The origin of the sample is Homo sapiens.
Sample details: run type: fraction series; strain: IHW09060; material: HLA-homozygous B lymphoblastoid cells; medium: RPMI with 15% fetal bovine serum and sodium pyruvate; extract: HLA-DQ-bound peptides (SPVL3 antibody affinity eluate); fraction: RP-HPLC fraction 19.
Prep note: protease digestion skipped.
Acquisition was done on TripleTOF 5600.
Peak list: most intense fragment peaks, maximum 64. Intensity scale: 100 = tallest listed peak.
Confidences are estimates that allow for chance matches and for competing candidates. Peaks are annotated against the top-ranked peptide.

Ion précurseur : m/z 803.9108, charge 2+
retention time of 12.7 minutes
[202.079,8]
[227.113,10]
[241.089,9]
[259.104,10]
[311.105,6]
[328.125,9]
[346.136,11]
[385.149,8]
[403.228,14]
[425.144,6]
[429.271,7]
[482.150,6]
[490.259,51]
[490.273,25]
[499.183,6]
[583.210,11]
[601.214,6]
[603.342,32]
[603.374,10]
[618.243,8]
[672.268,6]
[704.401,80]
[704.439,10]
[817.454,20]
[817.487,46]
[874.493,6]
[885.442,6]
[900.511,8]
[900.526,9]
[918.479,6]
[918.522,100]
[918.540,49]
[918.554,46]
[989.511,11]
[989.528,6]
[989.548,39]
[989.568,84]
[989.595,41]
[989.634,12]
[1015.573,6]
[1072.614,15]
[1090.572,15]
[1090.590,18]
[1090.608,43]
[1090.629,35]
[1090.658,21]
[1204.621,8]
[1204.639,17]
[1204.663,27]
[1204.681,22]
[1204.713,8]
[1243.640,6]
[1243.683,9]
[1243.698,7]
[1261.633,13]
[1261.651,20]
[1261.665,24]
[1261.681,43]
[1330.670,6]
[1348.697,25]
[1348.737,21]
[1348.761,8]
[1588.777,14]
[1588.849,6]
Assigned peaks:
202.079  int(SN)
241.089  b3-H2O
259.104  b3
328.125  b4-H2O
346.136  b4
385.149  b5-H2O
403.228  y3
429.271  int(TLTI)
490.259  y4
499.183  b6-H2O
601.214  b7-NH3
603.342  y5
618.243  b7
672.268  b8-NH3
704.401  y6
817.487  y7
900.511  y8-H2O
918.522  y8
989.568  y9
1072.614  y10-H2O
1090.608  y10
1204.621  b13
1204.663  y11
1243.683  y12-H2O
1261.681  y12
1330.670  y13-H2O
1348.697  y13
Proposed peptides:
1. GSNSGNTATLTISRVE, confident, 99%
Calculated mass: 1605.7958 Da
Precursor mass error: +7.0 ppm
Explained intensity: 53%
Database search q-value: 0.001
Organism: Homo sapiens
Measured neutral mass: 1605.807 Da